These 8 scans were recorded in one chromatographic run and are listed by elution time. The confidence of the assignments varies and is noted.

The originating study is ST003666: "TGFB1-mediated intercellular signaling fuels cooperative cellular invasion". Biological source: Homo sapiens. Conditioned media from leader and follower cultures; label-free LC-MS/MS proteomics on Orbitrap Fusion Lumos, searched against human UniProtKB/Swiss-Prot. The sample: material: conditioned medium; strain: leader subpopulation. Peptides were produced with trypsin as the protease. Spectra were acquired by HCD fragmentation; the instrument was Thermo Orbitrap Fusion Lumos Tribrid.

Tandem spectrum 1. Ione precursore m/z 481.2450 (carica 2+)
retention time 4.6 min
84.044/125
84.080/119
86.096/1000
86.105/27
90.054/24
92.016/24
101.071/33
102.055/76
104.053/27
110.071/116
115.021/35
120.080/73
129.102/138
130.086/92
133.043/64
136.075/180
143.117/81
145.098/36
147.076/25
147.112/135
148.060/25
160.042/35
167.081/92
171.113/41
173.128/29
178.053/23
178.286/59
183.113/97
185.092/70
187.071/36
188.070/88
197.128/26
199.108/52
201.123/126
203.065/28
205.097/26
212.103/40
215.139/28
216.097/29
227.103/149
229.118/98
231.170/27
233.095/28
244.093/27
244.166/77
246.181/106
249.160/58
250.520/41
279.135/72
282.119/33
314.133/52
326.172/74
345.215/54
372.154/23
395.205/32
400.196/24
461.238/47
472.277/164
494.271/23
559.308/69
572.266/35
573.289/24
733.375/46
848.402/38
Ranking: {"IDSSSPEVK": "99%"}
Ions assigned:
immonium E-H2O: 84.04
immonium K-NH3: 84.08
immonium L/I: 86.10
immonium E: 102.06
y1-H2O: 129.10
y1-NH3: 130.09
y1: 147.11
a2: 201.12
b2: 229.12
y2: 246.18
SPE internal: 314.13
PEV internal: 326.17
y4: 472.28
y5: 559.31
y7: 733.38
y8: 848.40

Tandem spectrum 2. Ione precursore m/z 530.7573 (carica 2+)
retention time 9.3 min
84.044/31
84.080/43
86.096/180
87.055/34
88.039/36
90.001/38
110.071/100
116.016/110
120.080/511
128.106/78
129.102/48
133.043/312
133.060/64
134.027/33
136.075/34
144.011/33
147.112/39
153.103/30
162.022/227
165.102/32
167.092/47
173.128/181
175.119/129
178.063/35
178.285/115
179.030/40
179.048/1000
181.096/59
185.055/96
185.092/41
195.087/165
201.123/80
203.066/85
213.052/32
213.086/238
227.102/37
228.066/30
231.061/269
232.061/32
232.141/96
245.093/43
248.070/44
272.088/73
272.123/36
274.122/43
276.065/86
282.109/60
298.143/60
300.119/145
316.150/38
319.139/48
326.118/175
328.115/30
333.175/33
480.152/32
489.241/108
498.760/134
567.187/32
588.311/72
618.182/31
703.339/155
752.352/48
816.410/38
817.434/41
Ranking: {"M[Oxidation]PLDVQADR": "80%"}
Ions assigned:
immonium Q-NH3: 84.04
immonium L/I: 86.10
immonium D: 88.04
y1: 175.12
b2-CH4SO: 181.10
b2: 245.09
y4: 489.24
precursor-CH4SO++: 498.76
y5: 588.31
y6: 703.34

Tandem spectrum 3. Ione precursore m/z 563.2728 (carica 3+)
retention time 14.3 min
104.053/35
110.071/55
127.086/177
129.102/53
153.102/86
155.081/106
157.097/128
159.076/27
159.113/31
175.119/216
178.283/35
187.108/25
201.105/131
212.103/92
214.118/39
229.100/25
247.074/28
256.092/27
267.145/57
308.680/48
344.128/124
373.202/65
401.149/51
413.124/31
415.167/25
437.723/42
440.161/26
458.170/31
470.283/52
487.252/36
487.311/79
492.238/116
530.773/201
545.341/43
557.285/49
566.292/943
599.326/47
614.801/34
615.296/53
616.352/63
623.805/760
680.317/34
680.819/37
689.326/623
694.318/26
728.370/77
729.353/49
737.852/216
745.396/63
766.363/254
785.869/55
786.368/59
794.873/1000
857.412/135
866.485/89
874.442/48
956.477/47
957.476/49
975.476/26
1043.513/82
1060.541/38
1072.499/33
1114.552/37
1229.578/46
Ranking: {"VGGPMDASVEEEGVRR": "99%"}
Ions assigned:
immonium M: 104.05
GP-CO internal: 127.09
a2: 129.10
GP internal: 155.08
b2: 157.10
AS internal: 159.08
SV-CO internal: 159.11
y1: 175.12
SV internal: 187.11
PM-CO internal: 201.11
GGP internal: 212.10
b3: 214.12
PM internal: 229.10
MD internal: 247.07
y5++: 308.68
PMD internal: 344.13
y6++: 373.20
GPMD internal: 401.15
PMDA internal: 415.17
y7++: 437.72
y4-NH3: 470.28
y8++: 487.25
y4: 487.31
y13+++: 492.24
y9++: 530.77
y10-H2O++: 557.29
y10++: 566.29
y5-NH3: 599.33
y11-H2O++: 614.80
y11-NH3++: 615.30
y5: 616.35
y11++: 623.81
y12-H2O++: 680.32
y12-NH3++: 680.82
y12++: 689.33
y6-NH3: 728.37
y13++: 737.85
y6: 745.40
y14++: 766.36
y15-H2O++: 785.87
y15-NH3++: 786.37
y15++: 794.87
y7-NH3: 857.41
y7: 874.44
y8-NH3: 956.48
y8-NH3 isotope: 957.48
y9-NH3: 1043.51
y9: 1060.54
y10-NH3: 1114.55
y11-NH3: 1229.58

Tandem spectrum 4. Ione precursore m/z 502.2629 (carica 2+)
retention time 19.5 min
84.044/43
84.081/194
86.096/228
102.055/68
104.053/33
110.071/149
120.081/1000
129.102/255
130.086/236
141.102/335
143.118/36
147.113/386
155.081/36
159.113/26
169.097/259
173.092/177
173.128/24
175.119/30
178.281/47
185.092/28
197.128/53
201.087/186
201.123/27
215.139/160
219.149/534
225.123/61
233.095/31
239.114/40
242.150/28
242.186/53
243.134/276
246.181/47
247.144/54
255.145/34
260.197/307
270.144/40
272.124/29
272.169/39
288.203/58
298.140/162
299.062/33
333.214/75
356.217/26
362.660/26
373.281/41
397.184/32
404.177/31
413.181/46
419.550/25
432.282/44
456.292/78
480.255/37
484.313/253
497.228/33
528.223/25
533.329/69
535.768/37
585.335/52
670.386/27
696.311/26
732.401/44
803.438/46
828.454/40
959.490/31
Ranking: {"AEAFEAIPR": "85%"}
Ions assigned:
immonium E-H2O: 84.04
immonium L/I: 86.10
immonium E: 102.06
immonium F: 120.08
a2: 173.09
y1: 175.12
b2: 201.09
y2-NH3: 255.15
b3: 272.12
y2: 272.17
y4: 456.29
y5: 585.34
y6: 732.40
y7: 803.44

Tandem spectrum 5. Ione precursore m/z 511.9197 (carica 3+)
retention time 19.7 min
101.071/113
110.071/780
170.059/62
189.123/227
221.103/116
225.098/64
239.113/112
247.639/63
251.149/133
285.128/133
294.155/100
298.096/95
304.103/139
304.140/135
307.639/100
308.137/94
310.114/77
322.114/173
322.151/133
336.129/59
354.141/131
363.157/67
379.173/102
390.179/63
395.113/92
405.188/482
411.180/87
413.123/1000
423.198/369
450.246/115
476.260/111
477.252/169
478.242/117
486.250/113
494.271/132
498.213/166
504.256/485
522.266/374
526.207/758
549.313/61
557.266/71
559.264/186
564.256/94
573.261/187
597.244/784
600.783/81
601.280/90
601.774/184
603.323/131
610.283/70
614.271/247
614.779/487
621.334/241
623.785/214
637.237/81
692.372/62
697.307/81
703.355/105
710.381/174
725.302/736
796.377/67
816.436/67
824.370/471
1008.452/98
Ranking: {"DC[Carbamidomethyl]HLAQVPSHTVVA": "99%"}
Ions assigned:
immonium Q: 101.07
immonium H: 110.07
y2: 189.12
HT-H2O internal: 221.10
SH internal: 225.10
HT internal: 239.11
HL internal: 251.15
C[Carbamidomethyl]H internal: 298.10
PSH-H2O internal: 304.14
PSH internal: 322.15
b6++: 363.16
b3-H2O: 395.11
C[Carbamidomethyl]HL internal: 411.18
b3: 413.12
PSHT internal: 423.20
HLAQ internal: 450.25
a4: 498.21
PSHTV internal: 522.27
b4: 526.21
b10-H2O++: 564.26
b10++: 573.26
b5: 597.24
b11-H2O++: 614.78
y12-NH3++: 621.33
b11++: 623.79
y7-H2O: 692.37
a6: 697.31
y7: 710.38
b6: 725.30
a7: 796.38
b7: 824.37
b9: 1008.45

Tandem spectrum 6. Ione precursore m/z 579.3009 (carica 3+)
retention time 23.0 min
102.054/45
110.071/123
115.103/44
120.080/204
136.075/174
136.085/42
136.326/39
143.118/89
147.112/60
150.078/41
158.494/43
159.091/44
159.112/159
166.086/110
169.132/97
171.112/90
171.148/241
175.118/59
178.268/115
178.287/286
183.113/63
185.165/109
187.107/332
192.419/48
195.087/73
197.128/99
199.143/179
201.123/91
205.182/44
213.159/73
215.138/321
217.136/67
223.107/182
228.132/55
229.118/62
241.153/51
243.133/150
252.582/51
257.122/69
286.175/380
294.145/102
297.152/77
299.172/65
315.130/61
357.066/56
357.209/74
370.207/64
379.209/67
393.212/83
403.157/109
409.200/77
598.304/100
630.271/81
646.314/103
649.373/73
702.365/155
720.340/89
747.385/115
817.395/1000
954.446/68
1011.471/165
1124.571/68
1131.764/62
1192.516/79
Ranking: {"IEGGAIALGHPLGASGC[Carbamidomethyl]R": "90%"}
Ions assigned:
immonium E: 102.05
immonium H: 110.07
y1: 175.12
a2: 215.14
b2: 243.13
GGAI internal: 299.17
EGGA internal: 315.13
ALGH internal: 379.21
y8++: 409.20
y12++: 598.30
y7: 720.34
y16++: 747.39
y8: 817.40
y9: 954.45
y10: 1011.47
y11: 1124.57

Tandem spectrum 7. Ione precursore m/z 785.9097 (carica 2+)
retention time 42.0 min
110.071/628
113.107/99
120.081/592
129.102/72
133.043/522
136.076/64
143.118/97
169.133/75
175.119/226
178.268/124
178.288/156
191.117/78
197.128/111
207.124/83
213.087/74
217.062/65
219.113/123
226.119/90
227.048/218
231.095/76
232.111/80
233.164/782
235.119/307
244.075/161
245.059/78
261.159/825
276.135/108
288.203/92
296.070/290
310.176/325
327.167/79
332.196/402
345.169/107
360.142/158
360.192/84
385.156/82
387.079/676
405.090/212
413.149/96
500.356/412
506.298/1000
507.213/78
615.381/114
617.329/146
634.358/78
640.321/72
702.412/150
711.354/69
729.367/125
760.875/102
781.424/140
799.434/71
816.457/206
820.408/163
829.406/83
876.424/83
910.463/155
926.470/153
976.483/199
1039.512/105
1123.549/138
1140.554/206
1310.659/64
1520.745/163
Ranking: {"IFAVTEEFQPVYK": "99%"}
Ions assigned:
immonium F: 120.08
y1-H2O: 129.10
immonium Y: 136.08
PV-CO internal: 169.13
FA-CO internal: 191.12
PV internal: 197.13
TE-H2O internal: 213.09
FA internal: 219.11
QP internal: 226.12
TE internal: 231.10
a2: 233.16
b2: 261.16
FQ internal: 276.14
y2: 310.18
b3: 332.20
TEE internal: 360.14
PVY internal: 360.19
y4: 506.30
y5-NH3: 617.33
y5: 634.36
y12++: 729.37
y6: 781.42
y7: 910.46
y8: 1039.51
y9: 1140.55
y11: 1310.66

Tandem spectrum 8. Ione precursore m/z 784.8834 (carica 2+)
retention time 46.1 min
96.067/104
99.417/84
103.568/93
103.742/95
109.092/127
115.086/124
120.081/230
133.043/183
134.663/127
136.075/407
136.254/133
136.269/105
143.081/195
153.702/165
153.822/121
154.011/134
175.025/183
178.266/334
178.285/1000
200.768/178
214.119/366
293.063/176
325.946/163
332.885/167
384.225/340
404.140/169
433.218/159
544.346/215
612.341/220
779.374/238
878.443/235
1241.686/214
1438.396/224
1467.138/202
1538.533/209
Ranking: {"AAAIGIDLGTTYSC[Carbamidomethyl]VG": "65%"}
Ions assigned:
a2: 115.09
immonium C(cam): 133.04
immonium Y: 136.08
b2: 143.08
b3: 214.12
b5: 384.23
b7: 612.34